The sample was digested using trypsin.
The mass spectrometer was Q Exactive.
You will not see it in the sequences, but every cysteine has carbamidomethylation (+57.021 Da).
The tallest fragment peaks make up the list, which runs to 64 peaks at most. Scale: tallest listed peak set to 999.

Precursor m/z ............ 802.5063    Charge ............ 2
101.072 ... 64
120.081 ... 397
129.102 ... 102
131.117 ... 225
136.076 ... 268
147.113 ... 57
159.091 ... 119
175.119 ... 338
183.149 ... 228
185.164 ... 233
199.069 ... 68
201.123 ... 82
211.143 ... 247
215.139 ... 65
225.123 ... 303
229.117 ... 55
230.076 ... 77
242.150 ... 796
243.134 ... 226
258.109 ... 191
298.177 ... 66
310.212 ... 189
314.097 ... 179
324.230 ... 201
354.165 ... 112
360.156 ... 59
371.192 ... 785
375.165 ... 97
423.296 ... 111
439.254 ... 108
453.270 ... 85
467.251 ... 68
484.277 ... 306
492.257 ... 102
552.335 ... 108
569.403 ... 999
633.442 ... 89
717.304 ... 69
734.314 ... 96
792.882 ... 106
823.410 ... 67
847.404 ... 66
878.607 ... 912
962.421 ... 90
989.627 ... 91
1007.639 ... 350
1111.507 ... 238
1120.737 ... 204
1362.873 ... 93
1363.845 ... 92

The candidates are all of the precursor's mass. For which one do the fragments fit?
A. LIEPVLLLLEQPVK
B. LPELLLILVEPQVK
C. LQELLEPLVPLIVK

LQELLEPLVPLIVK, candidate C.

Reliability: 0.99
Peak labels: 147.113 -> y1 +K | 569.403 -> y5 | 878.607 -> y8 +PLV | 1007.639 -> y9 +E | 1120.737 -> y10 +L | 1362.873 -> y12 +EL | 242.150 -> b2 +LQ | 371.192 -> b3 +E | 484.277 -> b4 +L | 129.102 -> y1-H2O | 989.627 -> y9-H2O | 225.123 -> b2-NH3 | 354.165 -> b3-NH3 | 467.251 -> b4-NH3 | 183.149 -> int(PL-CO) | 211.143 -> int(PL) | 215.139 -> int(EL-CO) | 243.134 -> int(EL) | 258.109 -> int(QE) | 310.212 -> int(PLV) | 324.230 -> int(PLI) | 423.296 -> int(LVPL) | 439.254 -> int(EPLV) | 453.270 -> int(LLEP) | 101.072 -> Q immonium